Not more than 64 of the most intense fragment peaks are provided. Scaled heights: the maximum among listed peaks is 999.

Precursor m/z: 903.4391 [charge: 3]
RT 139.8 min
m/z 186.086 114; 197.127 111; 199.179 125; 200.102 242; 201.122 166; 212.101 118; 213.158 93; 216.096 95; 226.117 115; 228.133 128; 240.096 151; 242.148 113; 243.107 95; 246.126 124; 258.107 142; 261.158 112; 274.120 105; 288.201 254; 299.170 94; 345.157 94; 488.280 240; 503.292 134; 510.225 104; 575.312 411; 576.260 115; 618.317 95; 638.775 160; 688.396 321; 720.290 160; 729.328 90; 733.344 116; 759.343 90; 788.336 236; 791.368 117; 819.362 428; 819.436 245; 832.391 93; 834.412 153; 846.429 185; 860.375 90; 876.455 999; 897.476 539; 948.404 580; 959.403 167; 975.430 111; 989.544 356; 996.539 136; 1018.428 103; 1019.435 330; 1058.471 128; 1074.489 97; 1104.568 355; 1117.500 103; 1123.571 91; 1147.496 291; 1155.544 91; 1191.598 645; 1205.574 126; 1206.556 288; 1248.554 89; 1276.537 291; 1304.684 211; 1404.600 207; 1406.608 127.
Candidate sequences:
1. RMESESVEAQEQLSDLGMLSAELR (confidence 90%)
Elemental formula: C110H186N32O43S2
Mass error: +6.0 ppm
Matched intensity: 62%
Bond coverage: 16 of 23
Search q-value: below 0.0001
Protein: Myosin-10-like (myh14, A0A671X9Y8)
Measured neutral mass: 2707.295 Da
Ion assignments: y8 (876.455), y11 (1191.598), b8 (948.404), b7 (819.362), y5 (575.312), y9 (989.544), y10 (1104.568), b9 (1019.435), y6 (688.396), b11 (1276.537), b10 (1147.496), y2 (288.201), y7 (819.436), int AQ (200.102), y4 (488.280), y12 (1304.684), b12 (1404.600), int LS (201.122), b11^2 (638.775), b6 (720.290), int QE-H2O (240.096), int QE (258.107), a7 (791.368), int QL (242.148), b9^2 (510.225), b15^2 (860.375), b13^2 (759.343), a11 (1248.554)

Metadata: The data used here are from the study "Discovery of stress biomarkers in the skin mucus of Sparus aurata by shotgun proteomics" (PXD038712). The sample analysed here came from Sparus aurata. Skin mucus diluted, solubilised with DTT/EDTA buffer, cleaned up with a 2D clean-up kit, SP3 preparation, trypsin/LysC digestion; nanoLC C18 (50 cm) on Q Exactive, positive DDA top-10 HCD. Conditions of this sample: material: skin mucus; treatment: repeated net-handling. The sample was digested using trypsin. The instrument used was Q Exactive.